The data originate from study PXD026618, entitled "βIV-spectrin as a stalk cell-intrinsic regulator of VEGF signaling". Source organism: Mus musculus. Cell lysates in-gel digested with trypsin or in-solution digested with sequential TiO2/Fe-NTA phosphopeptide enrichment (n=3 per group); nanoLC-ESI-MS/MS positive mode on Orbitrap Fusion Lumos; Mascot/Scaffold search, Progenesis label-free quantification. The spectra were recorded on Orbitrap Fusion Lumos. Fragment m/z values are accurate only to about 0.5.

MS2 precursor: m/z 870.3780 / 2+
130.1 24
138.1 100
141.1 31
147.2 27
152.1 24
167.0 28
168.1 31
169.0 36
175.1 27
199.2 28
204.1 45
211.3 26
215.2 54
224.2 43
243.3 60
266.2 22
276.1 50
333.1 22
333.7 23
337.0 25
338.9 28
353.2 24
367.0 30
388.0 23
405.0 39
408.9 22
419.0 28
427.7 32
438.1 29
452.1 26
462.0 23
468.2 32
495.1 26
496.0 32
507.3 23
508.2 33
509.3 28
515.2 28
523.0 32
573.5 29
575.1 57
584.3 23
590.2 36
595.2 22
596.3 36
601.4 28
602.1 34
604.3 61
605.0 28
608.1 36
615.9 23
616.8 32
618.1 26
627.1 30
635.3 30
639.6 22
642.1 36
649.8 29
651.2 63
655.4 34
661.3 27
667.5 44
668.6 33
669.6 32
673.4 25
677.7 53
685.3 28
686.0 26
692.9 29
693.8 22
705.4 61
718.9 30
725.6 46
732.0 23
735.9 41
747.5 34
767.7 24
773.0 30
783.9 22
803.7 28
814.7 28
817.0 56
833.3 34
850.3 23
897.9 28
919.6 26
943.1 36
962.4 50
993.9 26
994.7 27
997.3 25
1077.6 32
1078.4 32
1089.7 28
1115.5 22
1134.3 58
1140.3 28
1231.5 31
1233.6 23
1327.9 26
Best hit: LEVS[Phospho]PGDEQSNVETR [very strong]
Precursor mass error: +0.2 ppm
Protein's organism: Mus musculus
Precursor neutral mass: 1738.741 Da
Assigned peaks:
- y_6, 705.4
- b_2, 243.3
- y_10, 1134.3
- a_2, 215.2
- y_8, 962.4
- y_2, 276.1
- y_3, 405.0
- y_7, 833.3
- b_5-H3PO4, 508.2
- y_9, 1077.6
- y_11, 1231.5
- a_6, 635.3
- y_1, 175.1
- y_5, 618.1
- y_3-NH3, 388.0